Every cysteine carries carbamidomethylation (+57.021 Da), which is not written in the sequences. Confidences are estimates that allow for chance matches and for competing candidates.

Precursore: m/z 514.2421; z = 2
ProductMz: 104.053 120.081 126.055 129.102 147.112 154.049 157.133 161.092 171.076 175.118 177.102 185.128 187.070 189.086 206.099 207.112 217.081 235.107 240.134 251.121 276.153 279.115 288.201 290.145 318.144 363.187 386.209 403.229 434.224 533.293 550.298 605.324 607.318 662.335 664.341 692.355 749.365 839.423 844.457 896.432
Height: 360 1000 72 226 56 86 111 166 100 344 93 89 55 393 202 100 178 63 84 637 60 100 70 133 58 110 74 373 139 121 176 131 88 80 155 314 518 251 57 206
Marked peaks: 104.053 [imm. M] | 120.081 [imm. F] | 129.102 [y1-H2O] | 147.112 [y1] | 207.112 [int(FS-CO)] | 235.107 [int(FS)] | 251.121 [a2] | 276.153 [y2] | 279.115 [b2] | 363.187 [y3] | 434.224 [y4] | 533.293 [y5] | 662.335 [y6] | 749.365 [y7] | 896.432 [y8]
ID: MFSEVASEK (0.99)
Modifications: none
Molecular formula: C44H70N10O16S
Monoisotopic mass: 1026.4692 Da
Error: +0.4 ppm
Matched intensity: 49%
Bond coverage: 8 of 8
Measured neutral mass: 1026.470 Da
Likely also present: SEEKDDGDGGFLDR (3+), giving 175.118 [y1] | 217.081 [b2] | 290.145 [y2] | 403.229 [y3] | 550.298 [y4] | 607.318 [y5] | 664.341 [y6]

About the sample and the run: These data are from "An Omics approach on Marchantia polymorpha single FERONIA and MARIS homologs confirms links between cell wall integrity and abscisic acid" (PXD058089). Sample source (organism): Marchantia polymorpha. Sample details: run type: fraction series; material: thallus with rhizoids; pooled conditions: Tak-1, Tak-2, Mpfer-1, Mpmri-1; extract: strong cation exchange fractionation; fraction: SCX fraction 6. Digestion enzyme: trypsin. For these measurements the instrument was Q Exactive Plus and fragmentation was done by HCD.